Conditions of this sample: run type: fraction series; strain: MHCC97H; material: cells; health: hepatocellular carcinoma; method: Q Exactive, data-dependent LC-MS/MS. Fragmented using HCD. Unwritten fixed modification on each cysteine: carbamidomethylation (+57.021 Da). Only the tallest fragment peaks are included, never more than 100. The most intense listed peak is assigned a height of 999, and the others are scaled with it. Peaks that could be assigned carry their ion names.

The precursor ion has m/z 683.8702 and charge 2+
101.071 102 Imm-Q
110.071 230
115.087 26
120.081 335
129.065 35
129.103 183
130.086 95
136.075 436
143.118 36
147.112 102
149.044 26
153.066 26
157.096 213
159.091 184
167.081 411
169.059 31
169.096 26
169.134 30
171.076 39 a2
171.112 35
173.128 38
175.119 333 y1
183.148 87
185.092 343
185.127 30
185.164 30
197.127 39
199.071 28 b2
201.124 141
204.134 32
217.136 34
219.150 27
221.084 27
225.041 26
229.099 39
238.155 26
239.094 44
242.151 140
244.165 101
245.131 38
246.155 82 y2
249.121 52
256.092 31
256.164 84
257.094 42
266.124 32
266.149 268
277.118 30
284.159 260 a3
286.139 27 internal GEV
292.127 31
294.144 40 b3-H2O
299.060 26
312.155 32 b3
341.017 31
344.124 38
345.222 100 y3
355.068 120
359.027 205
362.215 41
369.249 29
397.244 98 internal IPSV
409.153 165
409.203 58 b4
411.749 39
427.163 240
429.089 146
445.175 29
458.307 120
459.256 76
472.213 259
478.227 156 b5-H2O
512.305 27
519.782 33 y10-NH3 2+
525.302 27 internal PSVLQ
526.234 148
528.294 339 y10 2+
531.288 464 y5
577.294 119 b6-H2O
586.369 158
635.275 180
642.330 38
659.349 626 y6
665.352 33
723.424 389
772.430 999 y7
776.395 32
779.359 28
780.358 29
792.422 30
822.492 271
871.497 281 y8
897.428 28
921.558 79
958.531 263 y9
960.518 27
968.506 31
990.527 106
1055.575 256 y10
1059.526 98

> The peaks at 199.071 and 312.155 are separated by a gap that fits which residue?
The peaks are 113.084 apart, matching leucine or isoleucine (L/I) with residue mass 113.084.

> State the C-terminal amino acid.
Arginine (R).

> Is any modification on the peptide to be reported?
Yes, the peptide is modified: cyclisation to pyroglutamate on the N-terminus.

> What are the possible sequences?
(pyro)-QSIPSVLQGEVAR - 0.99